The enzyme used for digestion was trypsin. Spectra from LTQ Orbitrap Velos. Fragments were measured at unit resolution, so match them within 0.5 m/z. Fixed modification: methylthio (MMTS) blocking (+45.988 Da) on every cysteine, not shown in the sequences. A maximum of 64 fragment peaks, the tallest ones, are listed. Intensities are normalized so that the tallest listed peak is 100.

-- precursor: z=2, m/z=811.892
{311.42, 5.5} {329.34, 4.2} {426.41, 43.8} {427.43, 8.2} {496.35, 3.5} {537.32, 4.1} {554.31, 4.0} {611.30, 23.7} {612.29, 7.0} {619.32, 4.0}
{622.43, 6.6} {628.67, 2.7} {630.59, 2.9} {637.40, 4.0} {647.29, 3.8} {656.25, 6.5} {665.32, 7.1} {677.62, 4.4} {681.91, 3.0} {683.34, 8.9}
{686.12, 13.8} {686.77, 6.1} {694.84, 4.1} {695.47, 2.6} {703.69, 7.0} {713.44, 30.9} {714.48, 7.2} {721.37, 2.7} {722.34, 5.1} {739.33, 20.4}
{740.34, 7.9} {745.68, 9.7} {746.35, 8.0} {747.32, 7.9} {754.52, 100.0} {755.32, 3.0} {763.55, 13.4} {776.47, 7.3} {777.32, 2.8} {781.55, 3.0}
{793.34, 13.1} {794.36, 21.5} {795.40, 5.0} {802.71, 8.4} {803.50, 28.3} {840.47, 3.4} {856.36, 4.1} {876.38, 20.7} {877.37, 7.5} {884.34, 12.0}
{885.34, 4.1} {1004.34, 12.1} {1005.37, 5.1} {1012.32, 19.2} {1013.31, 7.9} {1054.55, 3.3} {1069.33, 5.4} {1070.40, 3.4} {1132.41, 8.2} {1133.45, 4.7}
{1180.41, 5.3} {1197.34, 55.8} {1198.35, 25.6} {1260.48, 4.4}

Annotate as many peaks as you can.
{"426.41": "y4", "554.31": "y5 +Q", "611.30": "y6 +G", "739.33": "y7 +Q", "876.38": "y8 +H", "1004.34": "y9 +Q", "1132.41": "y10 +Q", "1260.48": "y11 +Q", "694.84": "y12^2 +Q", "776.47": "y13^2 +Y", "619.32": "b5", "884.34": "b7 +QH", "1012.32": "b8 +Q", "1069.33": "b9 +G", "1197.34": "b10 +Q", "754.52": "b13^2 +PGR", "722.34": "y7-NH3", "1180.41": "b10-NH3", "856.36": "a7", "802.71": "precursor-H2O^2", "427.43": "y4 iso1", "612.29": "y6 iso1", "740.34": "y7 iso1", "877.37": "y8 iso1", "885.34": "b7 iso1", "1005.37": "y9 iso1", "1013.31": "b8 iso1", "1070.40": "b9 iso1", "1133.45": "y10 iso1", "1198.35": "b10 iso1"}

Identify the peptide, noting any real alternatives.
AYQQQQHQGQPGRP (confidence 99%)

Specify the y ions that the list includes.
y4, y5, y6, y7, y8, y9, y10, y11, y12 and y13.

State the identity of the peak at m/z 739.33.
m/z 739.33 is assigned as y7, that is, the last 7 residues (QGQPGRP), charge 1+.

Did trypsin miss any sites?
There are none.

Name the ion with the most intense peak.
Ion: b13^2. m/z: 754.52. Corresponds to the first 13 residues (AYQQQQHQGQPGR), charge 2+.